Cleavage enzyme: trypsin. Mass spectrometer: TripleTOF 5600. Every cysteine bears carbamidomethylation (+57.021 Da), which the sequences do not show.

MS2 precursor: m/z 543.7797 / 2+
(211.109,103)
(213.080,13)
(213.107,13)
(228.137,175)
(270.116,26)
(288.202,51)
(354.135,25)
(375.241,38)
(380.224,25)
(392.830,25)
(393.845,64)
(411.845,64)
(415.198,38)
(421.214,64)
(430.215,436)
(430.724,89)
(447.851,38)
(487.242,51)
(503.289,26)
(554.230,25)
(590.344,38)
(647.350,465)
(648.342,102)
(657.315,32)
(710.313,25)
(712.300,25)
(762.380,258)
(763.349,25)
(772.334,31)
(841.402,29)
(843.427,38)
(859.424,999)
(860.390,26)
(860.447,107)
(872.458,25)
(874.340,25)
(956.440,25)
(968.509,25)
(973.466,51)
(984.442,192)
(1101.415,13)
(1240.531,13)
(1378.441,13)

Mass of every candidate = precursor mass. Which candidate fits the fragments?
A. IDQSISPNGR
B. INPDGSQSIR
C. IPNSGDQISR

The answer is B. Matched b and y ions by option: 2 for A, 10 for B and 5 for C.

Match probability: 99%
Interpreted peaks:
859.424 → y8
647.350 → y6
430.215 → y8++
762.380 → y7
228.137 → b2
211.109 → b2-NH3
421.214 → y8-H2O++
288.202 → y2
973.466 → y9
487.242 → y9++
375.241 → y3
841.402 → y8-H2O
503.289 → y4
956.440 → y9-NH3